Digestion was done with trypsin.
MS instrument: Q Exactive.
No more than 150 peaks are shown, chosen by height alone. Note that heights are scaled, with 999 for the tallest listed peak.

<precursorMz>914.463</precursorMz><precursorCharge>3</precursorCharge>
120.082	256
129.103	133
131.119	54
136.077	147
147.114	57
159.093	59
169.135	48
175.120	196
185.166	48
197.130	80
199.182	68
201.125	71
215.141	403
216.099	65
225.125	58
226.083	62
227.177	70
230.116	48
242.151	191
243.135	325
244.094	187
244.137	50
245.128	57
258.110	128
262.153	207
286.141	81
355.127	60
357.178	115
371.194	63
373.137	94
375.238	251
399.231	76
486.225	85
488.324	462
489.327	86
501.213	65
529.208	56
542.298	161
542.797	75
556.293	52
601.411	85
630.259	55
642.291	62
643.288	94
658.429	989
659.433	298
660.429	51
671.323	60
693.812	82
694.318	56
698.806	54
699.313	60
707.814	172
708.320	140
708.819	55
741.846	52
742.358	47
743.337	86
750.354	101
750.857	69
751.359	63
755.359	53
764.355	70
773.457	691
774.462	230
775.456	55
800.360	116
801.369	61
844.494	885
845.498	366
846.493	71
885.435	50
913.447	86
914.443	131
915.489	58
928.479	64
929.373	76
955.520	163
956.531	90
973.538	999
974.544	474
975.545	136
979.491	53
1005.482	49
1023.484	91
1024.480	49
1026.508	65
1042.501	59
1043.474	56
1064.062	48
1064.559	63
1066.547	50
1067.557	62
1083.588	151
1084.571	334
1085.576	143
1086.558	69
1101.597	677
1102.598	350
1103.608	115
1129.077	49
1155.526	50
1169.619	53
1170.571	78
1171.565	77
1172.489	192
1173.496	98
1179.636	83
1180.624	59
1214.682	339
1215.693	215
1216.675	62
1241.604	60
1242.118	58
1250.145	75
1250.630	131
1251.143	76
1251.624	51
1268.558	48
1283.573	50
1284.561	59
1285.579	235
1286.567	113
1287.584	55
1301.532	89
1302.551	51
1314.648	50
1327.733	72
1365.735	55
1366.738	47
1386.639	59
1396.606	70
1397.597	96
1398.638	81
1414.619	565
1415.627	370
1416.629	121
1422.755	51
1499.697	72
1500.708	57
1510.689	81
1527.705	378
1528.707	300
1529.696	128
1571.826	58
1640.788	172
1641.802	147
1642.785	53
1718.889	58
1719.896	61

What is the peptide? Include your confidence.
IENEEGLTHFDEILQEADGIILSR
Probability correct: 99%
Not ruled out: none close

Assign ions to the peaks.
120.08 immonium F
175.12 y1
199.18 int IL-CO
201.13 int LS
215.14 a2
216.10 int EN-CO
225.13 b2-H2O
226.08 int EN-H2O
227.18 int IL
230.12 int QE-CO
242.15 int LQ
243.14 b2
244.09 int EN
244.14 b2 isotope
245.13 y2-NH3
258.11 int QE
262.15 y2
286.14 int DGI
355.13 int ENE-H2O
357.18 b3
371.19 int LQE
373.14 int ENE
375.24 y3
486.23 b4
488.32 y4
489.33 y4 isotope
501.21 int THFD
529.21 int HFDE
542.30 y10-H2O^2
542.80 y10-H2O^2 isotope
601.41 y5
643.29 b11^2
658.43 y6
659.43 y6 isotope
698.81 b12-H2O^2
699.31 b12-H2O^2 isotope
707.81 b12^2
708.32 b12^2 isotope
708.82 b12^2 2nd isotope
755.36 b13-H2O^2
764.36 b13^2
773.46 y7
774.46 y7 isotope
844.49 y8
845.50 y8 isotope
928.48 y16^2
955.52 y9-H2O
956.53 y9-H2O isotope
973.54 y9
974.54 y9 isotope
975.55 y9 2nd isotope
1023.48 b9
1024.48 b9 isotope
1064.06 y19^2
1064.56 y19^2 isotope
1083.59 y10-H2O
1084.57 y10-NH3
1085.58 y10-NH3 isotope
1101.60 y10
1102.60 y10 isotope
1103.61 y10 2nd isotope
1214.68 y11
1215.69 y11 isotope
1241.60 y22-NH3^2
1268.56 b11-NH3
1285.58 b11
1314.65 y23^2
1396.61 b12-H2O
1397.60 b12-NH3
1414.62 b12
1415.63 b12 isotope
1416.63 b12 2nd isotope
1510.69 b13-NH3
1527.71 b13
1528.71 b13 isotope
1571.83 y14
1640.79 b14
1641.80 b14 isotope
1718.89 y15
1719.90 y15 isotope

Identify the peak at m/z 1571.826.
The annotation at m/z 1571.826 is y14, which stands for the last 14 residues (DEILQEADGIILSR), charge 1+.